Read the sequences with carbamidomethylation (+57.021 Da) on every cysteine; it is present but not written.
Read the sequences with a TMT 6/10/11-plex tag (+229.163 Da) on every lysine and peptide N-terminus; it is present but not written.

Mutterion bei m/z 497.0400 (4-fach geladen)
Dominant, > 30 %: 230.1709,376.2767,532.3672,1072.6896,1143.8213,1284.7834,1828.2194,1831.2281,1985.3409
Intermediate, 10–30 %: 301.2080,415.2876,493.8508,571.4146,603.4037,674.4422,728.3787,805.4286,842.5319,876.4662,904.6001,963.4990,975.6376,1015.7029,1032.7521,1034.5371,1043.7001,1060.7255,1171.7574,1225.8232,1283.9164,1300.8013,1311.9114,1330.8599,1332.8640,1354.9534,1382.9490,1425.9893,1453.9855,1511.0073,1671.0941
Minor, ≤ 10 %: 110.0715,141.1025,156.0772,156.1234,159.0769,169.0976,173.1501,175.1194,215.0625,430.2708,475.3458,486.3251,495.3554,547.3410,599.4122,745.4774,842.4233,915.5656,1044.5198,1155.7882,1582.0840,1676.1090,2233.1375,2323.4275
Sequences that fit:
1. AQPSDNAPAKGNK: very high, 99%
Modified residues: only the fixed ones
Chemical formula: C77[13C]12H148N21[15N]3O26
Bonds covered: 8 of 12
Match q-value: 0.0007
From protein: Myc box-dependent-interacting protein 1 (BIN1, O00499)
Position in protein: 283-295
Measured neutral mass: 1984.131 Da
Order not fixed by the main ion series: Q2-D5, G11-N12
Assigned peaks: 230.1709 -> whole tag; 1072.6896 -> y6; 376.2767 -> y1; 975.6376 -> y5; 728.3787 -> b5; 904.6001 -> y4; 301.2080 -> b1; 842.4233 -> b6; 547.3410 -> y3

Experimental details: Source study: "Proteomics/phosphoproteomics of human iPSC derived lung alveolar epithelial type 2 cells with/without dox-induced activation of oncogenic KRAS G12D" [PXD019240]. This one is from Homo sapiens. Protein cleavage by trypsin. The experiment used Q Exactive HF-X as its mass spectrometer. Fragments with a clear isotope pattern were recalculated as singly charged ions.